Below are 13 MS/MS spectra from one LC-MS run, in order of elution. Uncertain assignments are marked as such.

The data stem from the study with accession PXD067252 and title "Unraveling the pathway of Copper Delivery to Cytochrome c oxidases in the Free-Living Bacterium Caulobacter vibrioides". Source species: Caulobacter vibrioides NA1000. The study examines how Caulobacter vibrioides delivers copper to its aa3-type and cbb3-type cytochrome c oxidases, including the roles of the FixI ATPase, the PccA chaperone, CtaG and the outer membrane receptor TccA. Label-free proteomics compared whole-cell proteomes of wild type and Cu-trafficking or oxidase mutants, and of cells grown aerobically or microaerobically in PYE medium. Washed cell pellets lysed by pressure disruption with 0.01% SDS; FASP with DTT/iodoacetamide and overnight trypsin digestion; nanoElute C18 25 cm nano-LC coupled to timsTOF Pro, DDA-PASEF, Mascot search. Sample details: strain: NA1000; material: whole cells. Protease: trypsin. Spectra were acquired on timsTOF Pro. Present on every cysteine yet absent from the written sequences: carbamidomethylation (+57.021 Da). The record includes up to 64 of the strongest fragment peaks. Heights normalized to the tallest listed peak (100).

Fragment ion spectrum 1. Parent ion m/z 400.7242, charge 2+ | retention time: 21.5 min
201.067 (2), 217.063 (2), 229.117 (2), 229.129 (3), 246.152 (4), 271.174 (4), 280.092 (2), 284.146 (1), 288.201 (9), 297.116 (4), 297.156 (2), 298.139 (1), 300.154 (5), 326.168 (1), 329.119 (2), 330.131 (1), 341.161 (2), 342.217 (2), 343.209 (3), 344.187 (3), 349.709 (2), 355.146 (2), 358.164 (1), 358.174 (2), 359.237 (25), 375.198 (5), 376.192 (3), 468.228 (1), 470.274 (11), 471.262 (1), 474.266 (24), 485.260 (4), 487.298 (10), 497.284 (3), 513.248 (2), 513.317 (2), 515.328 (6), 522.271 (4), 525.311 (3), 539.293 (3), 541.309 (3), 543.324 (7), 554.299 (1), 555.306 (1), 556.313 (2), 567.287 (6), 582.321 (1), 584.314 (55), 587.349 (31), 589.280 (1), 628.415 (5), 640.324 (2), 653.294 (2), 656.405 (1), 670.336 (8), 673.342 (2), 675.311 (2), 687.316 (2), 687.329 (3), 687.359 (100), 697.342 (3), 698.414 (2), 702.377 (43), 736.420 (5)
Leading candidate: LMS[Dehydrated]QALR
Estimated confidence: strong
Calculated monoisotopic mass: 799.4374 Da
Error: -4.5 ppm
Intensity explained: 39%
Backbone bonds with an ion: 5 of 6
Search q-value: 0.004
Precursor neutral mass: 799.434 Da
Marked peaks:
201.067 2 none
217.063 2 none
229.117 2 none
229.129 3 none
246.152 4 none
271.174 4 y2-NH3
280.092 2 none
284.146 1 none
288.201 9 y2
297.116 4 none
297.156 2 none
298.139 1 none
300.154 5 none
326.168 1 none
329.119 2 none
330.131 1 none
341.161 2 none
342.217 2 y3-NH3
343.209 3 none
344.187 3 y6²⁺
349.709 2 none
355.146 2 none
358.164 1 none
358.174 2 none
359.237 25 y3
375.198 5 none
376.192 3 none
468.228 1 none
470.274 11 y4-NH3
471.262 1 none
474.266 24 none
485.260 4 none
487.298 10 y4
497.284 3 none
513.248 2 b5
513.317 2 none
515.328 6 none
522.271 4 none
525.311 3 none
539.293 3 y5-NH3
541.309 3 none
543.324 7 none
554.299 1 none
555.306 1 none
556.313 2 y5
567.287 6 none
582.321 1 none
584.314 55 none
587.349 31 none
589.280 1 none
628.415 5 none
640.324 2 none
653.294 2 none
656.405 1 none
670.336 8 y6-NH3
673.342 2 none
675.311 2 none
687.316 2 none
687.329 3 none
687.359 100 y6
697.342 3 none
698.414 2 none
702.377 43 none
736.420 5 none

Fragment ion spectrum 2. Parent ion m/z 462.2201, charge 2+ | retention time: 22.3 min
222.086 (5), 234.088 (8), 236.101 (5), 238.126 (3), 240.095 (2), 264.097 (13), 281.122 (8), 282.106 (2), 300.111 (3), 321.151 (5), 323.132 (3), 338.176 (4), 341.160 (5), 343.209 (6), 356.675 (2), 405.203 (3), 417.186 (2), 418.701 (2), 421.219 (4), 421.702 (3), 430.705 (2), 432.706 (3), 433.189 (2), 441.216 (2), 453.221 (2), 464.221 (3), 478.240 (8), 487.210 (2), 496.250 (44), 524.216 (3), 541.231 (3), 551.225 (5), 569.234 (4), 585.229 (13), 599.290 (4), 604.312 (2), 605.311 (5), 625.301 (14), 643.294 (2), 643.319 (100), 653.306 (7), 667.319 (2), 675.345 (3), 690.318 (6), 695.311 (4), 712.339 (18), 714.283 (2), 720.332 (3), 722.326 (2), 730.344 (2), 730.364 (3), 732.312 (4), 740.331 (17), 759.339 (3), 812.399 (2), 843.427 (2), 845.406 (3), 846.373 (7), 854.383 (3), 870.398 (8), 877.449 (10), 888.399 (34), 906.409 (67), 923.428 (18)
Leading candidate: NPS[Dehydrated]FGTYR
Estimated confidence: strong
Calculated monoisotopic mass: 922.4297 Da
Error: -4.4 ppm
Intensity explained: 47%
Backbone bonds with an ion: 5 of 7
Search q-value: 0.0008
Precursor neutral mass: 922.426 Da
Marked peaks:
222.086 5 none
234.088 8 none
236.101 5 none
238.126 3 none
240.095 2 none
264.097 13 b3-NH3
281.122 8 b3
282.106 2 none
300.111 3 none
321.151 5 y2-NH3
323.132 3 none
338.176 4 y2
341.160 5 none
343.209 6 none
356.675 2 y6²⁺
405.203 3 y7²⁺
417.186 2 none
418.701 2 none
421.219 4 y3-H2O
421.702 3 none
430.705 2 none
432.706 3 none
433.189 2 none
441.216 2 none
453.221 2 precursor-H2O²⁺
464.221 3 none
478.240 8 y4-H2O
487.210 2 none
496.250 44 y4
524.216 3 none
541.231 3 none
551.225 5 none
569.234 4 b6-NH3
585.229 13 none
599.290 4 none
604.312 2 none
605.311 5 none
625.301 14 y5-H2O
643.294 2 none
643.319 100 y5
653.306 7 none
667.319 2 none
675.345 3 none
690.318 6 none
695.311 4 y6-NH3
712.339 18 y6
714.283 2 none
720.332 3 none
722.326 2 none
730.344 2 none
730.364 3 none
732.312 4 b7-NH3
740.331 17 none
759.339 3 none
812.399 2 none
843.427 2 none
845.406 3 none
846.373 7 none
854.383 3 none
870.398 8 none
877.449 10 none
888.399 34 none
906.409 67 none
923.428 18 precursor

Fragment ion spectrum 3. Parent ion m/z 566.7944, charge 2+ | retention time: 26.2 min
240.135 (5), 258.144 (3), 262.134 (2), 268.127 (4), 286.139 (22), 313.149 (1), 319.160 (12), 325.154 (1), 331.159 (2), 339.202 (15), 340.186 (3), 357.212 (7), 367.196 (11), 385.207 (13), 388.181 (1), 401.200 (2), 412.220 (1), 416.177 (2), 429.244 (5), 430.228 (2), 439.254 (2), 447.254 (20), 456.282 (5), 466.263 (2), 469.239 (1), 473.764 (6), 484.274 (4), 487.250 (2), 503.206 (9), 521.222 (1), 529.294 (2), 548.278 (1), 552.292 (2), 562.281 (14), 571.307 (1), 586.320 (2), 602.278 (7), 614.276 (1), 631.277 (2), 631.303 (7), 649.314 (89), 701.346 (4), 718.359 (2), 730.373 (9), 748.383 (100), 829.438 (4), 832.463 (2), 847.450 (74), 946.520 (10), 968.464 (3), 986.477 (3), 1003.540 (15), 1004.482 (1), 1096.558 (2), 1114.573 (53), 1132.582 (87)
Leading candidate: EGVVVSDKGDK
Estimated confidence: very strong
Calculated monoisotopic mass: 1131.5772 Da
Error: -2.6 ppm
Intensity explained: 82%
Backbone bonds with an ion: 9 of 10
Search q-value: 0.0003
Precursor neutral mass: 1131.574 Da
Marked peaks:
240.135 5 none
258.144 3 a3
262.134 2 none
268.127 4 b3-H2O
286.139 22 b3
313.149 1 SDK-H2O internal
319.160 12 y3
325.154 1 none
331.159 2 SDK internal
339.202 15 none
340.186 3 none
357.212 7 a4
367.196 11 b4-H2O
385.207 13 b4
388.181 1 SDKG internal
401.200 2 VVSD internal
412.220 1 none
416.177 2 DKGD internal
429.244 5 y4-H2O
430.228 2 y4-NH3
439.254 2 none
447.254 20 y4
456.282 5 a5
466.263 2 b5-H2O
469.239 1 none
473.764 6 y9²⁺
484.274 4 b5
487.250 2 none
503.206 9 none
521.222 1 none
529.294 2 none
548.278 1 none
552.292 2 none
562.281 14 y5
571.307 1 b6
586.320 2 none
602.278 7 none
614.276 1 none
631.277 2 none
631.303 7 y6-H2O
649.314 89 y6
701.346 4 none
718.359 2 none
730.373 9 y7-H2O
748.383 100 y7
829.438 4 y8-H2O
832.463 2 none
847.450 74 y8
946.520 10 y9
968.464 3 b10-H2O
986.477 3 b10
1003.540 15 y10
1004.482 1 none
1096.558 2 none
1114.573 53 none
1132.582 87 precursor

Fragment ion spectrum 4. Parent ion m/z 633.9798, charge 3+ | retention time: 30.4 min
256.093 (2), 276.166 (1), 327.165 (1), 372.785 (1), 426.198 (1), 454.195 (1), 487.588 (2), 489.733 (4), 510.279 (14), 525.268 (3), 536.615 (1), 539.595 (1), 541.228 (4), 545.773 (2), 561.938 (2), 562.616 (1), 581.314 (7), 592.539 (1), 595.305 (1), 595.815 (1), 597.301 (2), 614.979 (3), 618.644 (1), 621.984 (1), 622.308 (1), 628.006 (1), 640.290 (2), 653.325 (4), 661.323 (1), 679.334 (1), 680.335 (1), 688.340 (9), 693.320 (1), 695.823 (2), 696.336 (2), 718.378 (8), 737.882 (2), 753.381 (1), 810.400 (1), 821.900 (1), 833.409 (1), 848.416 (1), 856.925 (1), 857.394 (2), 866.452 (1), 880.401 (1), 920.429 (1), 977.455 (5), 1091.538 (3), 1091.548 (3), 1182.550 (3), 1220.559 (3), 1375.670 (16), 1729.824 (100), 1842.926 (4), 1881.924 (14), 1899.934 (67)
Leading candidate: GIDT[Dehydrated]GVADVIGSDHAPHTR
Estimated confidence: weak
Other candidates: GID[Dehydrated]TGVADVIGSDHAPHTR - very weak
These differ only in where the modification sits.
Precursor neutral mass: 1898.918 Da
Marked peaks, taking the likeliest candidate:
256.093 2 DT[Dehydrated]G internal
276.166 1 y2
327.165 1 none
372.785 1 none
426.198 1 b5
454.195 1 none
487.588 2 none
489.733 4 none
510.279 14 y4
525.268 3 b6
536.615 1 none
539.595 1 none
541.228 4 none
545.773 2 y10²⁺
561.938 2 none
562.616 1 none
581.314 7 y5
592.539 1 none
595.305 1 y11²⁺
595.815 1 none
597.301 2 none
614.979 3 y18³⁺
618.644 1 none
621.984 1 none
622.308 1 none
628.006 1 none
640.290 2 none
653.325 4 none
661.323 1 none
679.334 1 y13-H2O²⁺
680.335 1 none
688.340 9 y13²⁺
693.320 1 b8-H2O
695.823 2 b15²⁺
696.336 2 none
718.378 8 y6
737.882 2 y14²⁺
753.381 1 none
810.400 1 b9
821.900 1 none
833.409 1 y7
848.416 1 none
856.925 1 none
857.394 2 none
866.452 1 none
880.401 1 none
920.429 1 y8
977.455 5 y9
1091.538 3 none
1091.548 3 none
1182.550 3 b13
1220.559 3 none
1375.670 16 y13
1729.824 100 y17
1842.926 4 y18
1881.924 14 none
1899.934 67 precursor

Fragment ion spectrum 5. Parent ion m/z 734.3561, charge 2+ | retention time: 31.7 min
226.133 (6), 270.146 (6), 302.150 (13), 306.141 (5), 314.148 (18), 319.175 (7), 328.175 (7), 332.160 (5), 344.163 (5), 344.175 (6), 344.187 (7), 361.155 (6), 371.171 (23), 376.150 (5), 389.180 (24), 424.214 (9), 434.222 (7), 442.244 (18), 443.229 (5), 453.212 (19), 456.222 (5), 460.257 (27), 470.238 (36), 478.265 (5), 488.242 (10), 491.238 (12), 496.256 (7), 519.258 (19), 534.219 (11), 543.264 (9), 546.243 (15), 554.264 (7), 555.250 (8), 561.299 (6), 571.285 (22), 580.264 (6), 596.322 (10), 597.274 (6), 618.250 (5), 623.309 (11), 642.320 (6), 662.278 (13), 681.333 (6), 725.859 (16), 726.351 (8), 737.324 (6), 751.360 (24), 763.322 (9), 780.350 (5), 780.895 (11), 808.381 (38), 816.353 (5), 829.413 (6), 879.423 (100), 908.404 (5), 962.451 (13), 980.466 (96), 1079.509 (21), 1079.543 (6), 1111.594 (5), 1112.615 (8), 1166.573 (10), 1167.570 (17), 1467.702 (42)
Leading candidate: GPFSVTAGAT[Dehydrated]YTDAK
Estimated confidence: moderate
Other candidates: GPFSVTAGATYT[Dehydrated]DAK - very weak
These differ only in where the modification sits.
Precursor neutral mass: 1466.698 Da
Marked peaks, taking the likeliest candidate:
226.133 6 none
270.146 6 none
302.150 13 b3
306.141 5 none
314.148 18 PFS-H2O internal
319.175 7 none
328.175 7 none
332.160 5 PFS internal
344.163 5 none
344.175 6 none
344.187 7 none
361.155 6 none
371.171 23 b4-H2O
376.150 5 none
389.180 24 b4
424.214 9 none
434.222 7 y4
442.244 18 none
443.229 5 none
453.212 19 none
456.222 5 none
460.257 27 a5
470.238 36 b5-H2O
478.265 5 none
488.242 10 b5
491.238 12 none
496.256 7 none
519.258 19 none
534.219 11 none
543.264 9 none
546.243 15 none
554.264 7 none
555.250 8 none
561.299 6 none
571.285 22 b6-H2O
580.264 6 y5-NH3
596.322 10 none
597.274 6 none
618.250 5 none
623.309 11 none
642.320 6 b7-H2O
662.278 13 none
681.333 6 none
725.859 16 none
726.351 8 none
737.324 6 none
751.360 24 y7
763.322 9 none
780.350 5 none
780.895 11 none
808.381 38 y8
816.353 5 none
829.413 6 none
879.423 100 y9
908.404 5 none
962.451 13 y10-H2O
980.466 96 y10
1079.509 21 none
1079.543 6 y11
1111.594 5 none
1112.615 8 none
1166.573 10 y12
1167.570 17 none
1467.702 42 precursor

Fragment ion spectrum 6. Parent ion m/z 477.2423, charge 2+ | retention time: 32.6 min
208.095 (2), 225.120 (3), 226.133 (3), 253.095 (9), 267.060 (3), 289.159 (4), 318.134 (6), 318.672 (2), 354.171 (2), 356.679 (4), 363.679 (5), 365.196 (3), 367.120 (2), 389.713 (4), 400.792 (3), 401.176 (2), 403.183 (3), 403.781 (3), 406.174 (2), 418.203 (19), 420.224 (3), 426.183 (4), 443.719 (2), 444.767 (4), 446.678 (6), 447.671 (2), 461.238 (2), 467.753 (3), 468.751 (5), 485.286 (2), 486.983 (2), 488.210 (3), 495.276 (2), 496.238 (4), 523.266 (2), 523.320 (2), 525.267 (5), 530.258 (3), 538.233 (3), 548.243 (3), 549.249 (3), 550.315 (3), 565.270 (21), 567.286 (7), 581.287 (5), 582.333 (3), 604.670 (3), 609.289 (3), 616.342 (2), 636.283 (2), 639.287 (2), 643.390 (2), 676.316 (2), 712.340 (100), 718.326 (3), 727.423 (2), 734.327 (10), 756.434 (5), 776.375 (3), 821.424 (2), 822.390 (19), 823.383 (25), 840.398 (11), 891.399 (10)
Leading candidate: LQFFQ[Deamidated]NR
Estimated confidence: moderate
Other candidates: LQFFQN[Deamidated]R - very weak
These differ only in where the modification sits.
Precursor neutral mass: 952.470 Da
Marked peaks, taking the likeliest candidate:
208.095 2 none
225.120 3 b2-NH3
226.133 3 none
253.095 9 none
267.060 3 none
289.159 4 y2
318.134 6 none
318.672 2 none
354.171 2 none
356.679 4 none
363.679 5 none
365.196 3 none
367.120 2 none
389.713 4 none
400.792 3 none
401.176 2 y3-NH3
403.183 3 none
403.781 3 none
406.174 2 none
418.203 19 y3
420.224 3 none
426.183 4 none
443.719 2 none
444.767 4 none
446.678 6 none
447.671 2 none
461.238 2 none
467.753 3 none
468.751 5 none
485.286 2 none
486.983 2 none
488.210 3 none
495.276 2 none
496.238 4 none
523.266 2 none
523.320 2 none
525.267 5 none
530.258 3 none
538.233 3 none
548.243 3 y4-NH3
549.249 3 none
550.315 3 none
565.270 21 y4
567.286 7 none
581.287 5 none
582.333 3 none
604.670 3 none
609.289 3 none
616.342 2 none
636.283 2 none
639.287 2 none
643.390 2 none
676.316 2 none
712.340 100 y5
718.326 3 none
727.423 2 none
734.327 10 none
756.434 5 none
776.375 3 none
821.424 2 none
822.390 19 none
823.383 25 none
840.398 11 y6
891.399 10 none

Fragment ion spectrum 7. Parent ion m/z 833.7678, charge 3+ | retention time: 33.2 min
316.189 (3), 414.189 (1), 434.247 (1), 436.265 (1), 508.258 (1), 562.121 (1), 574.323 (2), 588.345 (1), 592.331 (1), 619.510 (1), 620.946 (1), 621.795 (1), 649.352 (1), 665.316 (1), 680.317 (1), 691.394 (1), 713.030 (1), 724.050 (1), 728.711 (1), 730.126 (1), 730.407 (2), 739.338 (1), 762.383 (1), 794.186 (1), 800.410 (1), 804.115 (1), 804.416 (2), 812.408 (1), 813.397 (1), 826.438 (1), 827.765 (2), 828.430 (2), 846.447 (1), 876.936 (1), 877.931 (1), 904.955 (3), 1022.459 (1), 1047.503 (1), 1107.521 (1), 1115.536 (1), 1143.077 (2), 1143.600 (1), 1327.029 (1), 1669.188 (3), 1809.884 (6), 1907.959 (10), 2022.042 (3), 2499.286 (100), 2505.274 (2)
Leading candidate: TLTYLVGKPGLDGHSN[Deamidated]GAEQIATR
Estimated confidence: weak
Precursor neutral mass: 2498.282 Da
Marked peaks:
316.189 3 b3
414.189 1 none
434.247 1 none
436.265 1 none
508.258 1 none
562.121 1 none
574.323 2 b5-H2O
588.345 1 y5
592.331 1 b5
619.510 1 none
620.946 1 none
621.795 1 none
649.352 1 b13-H2O²⁺
665.316 1 none
680.317 1 none
691.394 1 b6
713.030 1 none
724.050 1 none
728.711 1 none
730.126 1 none
730.407 2 b7-H2O
739.338 1 none
762.383 1 y22³⁺
794.186 1 none
800.410 1 none
804.115 1 none
804.416 2 none
812.408 1 none
813.397 1 none
826.438 1 none
827.765 2 precursor-H2O³⁺
828.430 2 y8-NH3
846.447 1 none
876.936 1 none
877.931 1 none
904.955 3 y18²⁺
1022.459 1 none
1047.503 1 y10
1107.521 1 none
1115.536 1 none
1143.077 2 y22²⁺
1143.600 1 none
1327.029 1 none
1669.188 3 none
1809.884 6 none
1907.959 10 y19
2022.042 3 none
2499.286 100 precursor
2505.274 2 none

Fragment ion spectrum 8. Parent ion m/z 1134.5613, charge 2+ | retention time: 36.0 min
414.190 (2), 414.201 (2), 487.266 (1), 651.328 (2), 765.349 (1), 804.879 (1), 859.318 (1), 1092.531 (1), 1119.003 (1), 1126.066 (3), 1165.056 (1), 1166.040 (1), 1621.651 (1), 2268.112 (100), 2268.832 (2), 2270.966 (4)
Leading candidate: VENALDKDYQTILN[Deamidated]YGTPGR
Estimated confidence: weak
Precursor neutral mass: 2267.108 Da
Marked peaks:
414.190 2 none
414.201 2 b4
487.266 1 y5
651.328 2 none
765.349 1 y7
804.879 1 none
859.318 1 none
1092.531 1 none
1119.003 1 none
1126.066 3 precursor-NH3²⁺
1165.056 1 none
1166.040 1 none
1621.651 1 none
2268.112 100 precursor
2268.832 2 none
2270.966 4 none

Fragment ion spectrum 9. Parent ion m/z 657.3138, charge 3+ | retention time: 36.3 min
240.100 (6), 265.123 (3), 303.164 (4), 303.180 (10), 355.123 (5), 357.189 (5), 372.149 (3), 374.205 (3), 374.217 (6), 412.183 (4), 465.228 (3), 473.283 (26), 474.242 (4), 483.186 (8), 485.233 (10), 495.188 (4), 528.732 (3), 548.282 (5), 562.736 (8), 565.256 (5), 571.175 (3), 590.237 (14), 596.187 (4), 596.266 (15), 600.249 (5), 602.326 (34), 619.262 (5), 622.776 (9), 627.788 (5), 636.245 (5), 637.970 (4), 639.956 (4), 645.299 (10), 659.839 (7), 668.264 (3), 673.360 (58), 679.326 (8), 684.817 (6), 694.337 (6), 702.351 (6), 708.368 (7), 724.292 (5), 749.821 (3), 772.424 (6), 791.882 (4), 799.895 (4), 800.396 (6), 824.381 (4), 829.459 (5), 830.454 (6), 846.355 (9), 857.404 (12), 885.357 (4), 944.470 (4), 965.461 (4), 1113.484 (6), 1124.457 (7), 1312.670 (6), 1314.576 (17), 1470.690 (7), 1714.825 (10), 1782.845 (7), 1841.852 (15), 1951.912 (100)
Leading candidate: QQDQLIDYDGVAEVAQR and a sodium ion in place of a proton (+21.982 Da), position not fixed by the fragments
Estimated confidence: strong
Precursor neutral mass: 1968.920 Da
Marked peaks:
240.100 6 b2-NH3
265.123 3 none
303.164 4 none
303.180 10 y2
355.123 5 b3-NH3
357.189 5 y3-NH3
372.149 3 b3
374.205 3 none
374.217 6 y3
412.183 4 none
465.228 3 none
473.283 26 y4
474.242 4 none
483.186 8 b4-NH3
485.233 10 QDQL internal
495.188 4 none
528.732 3 none
548.282 5 none
562.736 8 none
565.256 5 none
571.175 3 none
590.237 14 none
596.187 4 none
596.266 15 b5-NH3
600.249 5 none
602.326 34 y5
619.262 5 none
622.776 9 y11²⁺
627.788 5 none
636.245 5 none
637.970 4 none
639.956 4 none
645.299 10 none
659.839 7 none
668.264 3 none
673.360 58 y6
679.326 8 y12²⁺
684.817 6 none
694.337 6 none
702.351 6 none
708.368 7 b6-H2O
724.292 5 none
749.821 3 none
772.424 6 y7
791.882 4 none
799.895 4 y14²⁺
800.396 6 y14²⁺ M+1
824.381 4 none
829.459 5 y8
830.454 6 none
846.355 9 b7-NH3
857.404 12 y15²⁺
885.357 4 none
944.470 4 y9
965.461 4 none
1113.484 6 none
1124.457 7 b9-NH3
1312.670 6 none
1314.576 17 none
1470.690 7 none
1714.825 10 none
1782.845 7 none
1841.852 15 y16
1951.912 100 none

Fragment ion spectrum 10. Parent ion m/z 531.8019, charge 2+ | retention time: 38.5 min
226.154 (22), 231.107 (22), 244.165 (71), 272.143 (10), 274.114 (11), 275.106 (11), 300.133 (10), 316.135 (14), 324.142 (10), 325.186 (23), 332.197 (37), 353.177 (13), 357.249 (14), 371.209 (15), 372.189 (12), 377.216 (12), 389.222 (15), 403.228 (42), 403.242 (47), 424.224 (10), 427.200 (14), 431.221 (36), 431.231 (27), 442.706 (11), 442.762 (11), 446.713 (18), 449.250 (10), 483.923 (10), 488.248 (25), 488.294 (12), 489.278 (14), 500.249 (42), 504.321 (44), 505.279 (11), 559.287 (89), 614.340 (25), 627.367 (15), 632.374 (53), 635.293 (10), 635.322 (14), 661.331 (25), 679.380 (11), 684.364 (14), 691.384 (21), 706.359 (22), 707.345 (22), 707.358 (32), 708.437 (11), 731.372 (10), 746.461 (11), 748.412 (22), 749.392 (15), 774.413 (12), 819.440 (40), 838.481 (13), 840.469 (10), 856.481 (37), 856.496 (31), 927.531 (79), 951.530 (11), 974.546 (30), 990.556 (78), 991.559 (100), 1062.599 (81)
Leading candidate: AYT[Dehydrated]LQFLPK
Estimated confidence: strong
Calculated monoisotopic mass: 1061.5910 Da
Error: -1.6 ppm
Intensity explained: 39%
Backbone bonds with an ion: 5 of 8
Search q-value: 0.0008
Precursor neutral mass: 1061.589 Da
Marked peaks:
226.154 22 y2-H2O
231.107 22 none
244.165 71 y2
272.143 10 none
274.114 11 none
275.106 11 none
300.133 10 b3-H2O
316.135 14 none
324.142 10 none
325.186 23 T[Dehydrated]LQ internal
332.197 37 none
353.177 13 none
357.249 14 y3
371.209 15 none
372.189 12 none
377.216 12 none
389.222 15 none
403.228 42 none
403.242 47 none
424.224 10 none
427.200 14 none
431.221 36 none
431.231 27 b4
442.706 11 none
442.762 11 none
446.713 18 none
449.250 10 none
483.923 10 none
488.248 25 YT[Dehydrated]LQ internal
488.294 12 none
489.278 14 none
500.249 42 none
504.321 44 y4
505.279 11 none
559.287 89 b5
614.340 25 none
627.367 15 none
632.374 53 y5
635.293 10 none
635.322 14 none
661.331 25 none
679.380 11 none
684.364 14 none
691.384 21 none
706.359 22 b6
707.345 22 none
707.358 32 none
708.437 11 none
731.372 10 none
746.461 11 none
748.412 22 none
749.392 15 none
774.413 12 none
819.440 40 b7
838.481 13 none
840.469 10 none
856.481 37 none
856.496 31 none
927.531 79 none
951.530 11 none
974.546 30 y8-NH3
990.556 78 none
991.559 100 y8
1062.599 81 precursor

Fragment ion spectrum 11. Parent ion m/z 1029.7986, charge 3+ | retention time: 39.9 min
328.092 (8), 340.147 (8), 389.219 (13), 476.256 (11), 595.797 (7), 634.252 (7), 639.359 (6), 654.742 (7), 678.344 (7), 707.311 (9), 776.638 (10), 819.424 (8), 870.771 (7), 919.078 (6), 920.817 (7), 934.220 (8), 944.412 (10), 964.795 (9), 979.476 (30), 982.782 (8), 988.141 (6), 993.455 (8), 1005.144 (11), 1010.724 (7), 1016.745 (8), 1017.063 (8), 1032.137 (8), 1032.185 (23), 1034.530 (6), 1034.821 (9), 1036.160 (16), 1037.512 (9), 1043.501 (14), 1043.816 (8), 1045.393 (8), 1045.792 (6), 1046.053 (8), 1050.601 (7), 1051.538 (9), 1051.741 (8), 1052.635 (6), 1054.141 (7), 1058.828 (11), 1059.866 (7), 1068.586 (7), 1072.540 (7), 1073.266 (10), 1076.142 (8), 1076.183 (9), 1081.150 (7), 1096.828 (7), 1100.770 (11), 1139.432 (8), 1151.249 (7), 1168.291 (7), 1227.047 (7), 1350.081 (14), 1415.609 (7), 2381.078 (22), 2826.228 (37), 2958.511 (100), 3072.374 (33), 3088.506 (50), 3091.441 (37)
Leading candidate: unassigned
Precursor neutral mass: 3086.374 Da

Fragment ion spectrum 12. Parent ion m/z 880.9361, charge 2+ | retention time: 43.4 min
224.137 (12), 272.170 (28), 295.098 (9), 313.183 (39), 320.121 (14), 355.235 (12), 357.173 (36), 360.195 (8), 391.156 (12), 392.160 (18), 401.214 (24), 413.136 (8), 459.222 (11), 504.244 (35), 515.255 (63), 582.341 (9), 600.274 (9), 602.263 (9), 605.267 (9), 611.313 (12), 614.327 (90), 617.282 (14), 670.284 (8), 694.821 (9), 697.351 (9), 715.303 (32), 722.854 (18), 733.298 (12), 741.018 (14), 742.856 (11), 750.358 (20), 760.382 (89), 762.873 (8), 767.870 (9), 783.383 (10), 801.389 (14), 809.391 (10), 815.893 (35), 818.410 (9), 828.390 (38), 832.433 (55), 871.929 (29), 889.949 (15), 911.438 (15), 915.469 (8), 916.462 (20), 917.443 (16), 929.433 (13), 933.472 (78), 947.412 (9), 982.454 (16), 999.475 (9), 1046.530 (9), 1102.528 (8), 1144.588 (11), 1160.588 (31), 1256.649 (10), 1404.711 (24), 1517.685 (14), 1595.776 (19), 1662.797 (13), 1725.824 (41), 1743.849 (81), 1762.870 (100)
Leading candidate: GAIDFN[Ammonia-loss]NLTAFVNEPR
Estimated confidence: moderate
Other candidates: GAIDFNN[Ammonia-loss]LTAFVNEPR - very weak
These differ only in where the modification sits.
Precursor neutral mass: 1759.858 Da
Marked peaks, taking the likeliest candidate:
224.137 12 b3-H2O
272.170 28 y2
295.098 9 none
313.183 39 none
320.121 14 none
355.235 12 none
357.173 36 b4
360.195 8 none
391.156 12 none
392.160 18 none
401.214 24 y3
413.136 8 none
459.222 11 none
504.244 35 b5
515.255 63 y4
582.341 9 none
600.274 9 none
602.263 9 none
605.267 9 none
611.313 12 none
614.327 90 y5
617.282 14 none
670.284 8 none
694.821 9 none
697.351 9 none
715.303 32 b7
722.854 18 none
733.298 12 none
741.018 14 none
742.856 11 none
750.358 20 none
760.382 89 none
762.873 8 none
767.870 9 none
783.383 10 none
801.389 14 none
809.391 10 none
815.893 35 none
818.410 9 none
828.390 38 b8
832.433 55 y7
871.929 29 precursor-H2O²⁺
889.949 15 none
911.438 15 b9-H2O
915.469 8 y8-H2O
916.462 20 y8-NH3
917.443 16 none
929.433 13 b9
933.472 78 y8
947.412 9 none
982.454 16 b10-H2O
999.475 9 none
1046.530 9 none
1102.528 8 none
1144.588 11 none
1160.588 31 y10
1256.649 10 none
1404.711 24 y12
1517.685 14 none
1595.776 19 none
1662.797 13 none
1725.824 41 none
1743.849 81 none
1762.870 100 none

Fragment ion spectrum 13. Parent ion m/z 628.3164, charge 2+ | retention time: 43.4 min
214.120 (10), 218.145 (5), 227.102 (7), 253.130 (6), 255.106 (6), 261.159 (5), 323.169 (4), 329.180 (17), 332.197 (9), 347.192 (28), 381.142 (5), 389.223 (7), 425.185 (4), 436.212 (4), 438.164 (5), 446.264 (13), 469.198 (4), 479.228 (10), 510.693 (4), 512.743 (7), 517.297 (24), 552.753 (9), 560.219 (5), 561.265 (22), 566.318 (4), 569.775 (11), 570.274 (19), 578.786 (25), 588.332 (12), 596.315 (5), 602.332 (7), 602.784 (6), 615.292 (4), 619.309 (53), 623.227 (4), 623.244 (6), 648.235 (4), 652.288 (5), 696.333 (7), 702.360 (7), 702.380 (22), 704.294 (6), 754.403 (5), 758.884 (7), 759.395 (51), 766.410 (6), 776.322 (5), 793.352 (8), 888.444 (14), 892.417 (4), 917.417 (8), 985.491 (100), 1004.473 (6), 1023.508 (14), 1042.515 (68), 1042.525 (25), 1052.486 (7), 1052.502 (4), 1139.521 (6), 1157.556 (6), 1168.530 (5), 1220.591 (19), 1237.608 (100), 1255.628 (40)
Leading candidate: VNGPEGNAAVEAK
Estimated confidence: very strong
Calculated monoisotopic mass: 1254.6204 Da
Error: -1.7 ppm
Intensity explained: 59%
Backbone bonds with an ion: 10 of 12
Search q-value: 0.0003
Precursor neutral mass: 1254.618 Da
Marked peaks:
214.120 10 b2
218.145 5 none
227.102 7 PE internal
253.130 6 b3-H2O
255.106 6 none
261.159 5 none
323.169 4 none
329.180 17 y3-H2O
332.197 9 none
347.192 28 y3
381.142 5 none
389.223 7 none
425.185 4 none
436.212 4 y9-NH3²⁺
438.164 5 none
446.264 13 y4
469.198 4 none
479.228 10 b5-H2O
510.693 4 none
512.743 7 none
517.297 24 y5
552.753 9 none
560.219 5 none
561.265 22 none
566.318 4 none
569.775 11 y12-H2O²⁺
570.274 19 y12-NH3²⁺
578.786 25 y12²⁺
588.332 12 y6
596.315 5 none
602.332 7 none
602.784 6 none
615.292 4 none
619.309 53 precursor-H2O²⁺
623.227 4 none
623.244 6 none
648.235 4 none
652.288 5 none
696.333 7 none
702.360 7 none
702.380 22 y7
704.294 6 none
754.403 5 none
758.884 7 none
759.395 51 y8
766.410 6 none
776.322 5 none
793.352 8 b9-NH3
888.444 14 y9
892.417 4 b10-NH3
917.417 8 none
985.491 100 y10
1004.473 6 none
1023.508 14 none
1042.515 68 y11
1042.525 25 none
1052.486 7 none
1052.502 4 none
1139.521 6 y12-NH3
1157.556 6 none
1168.530 5 none
1220.591 19 none
1237.608 100 none
1255.628 40 precursor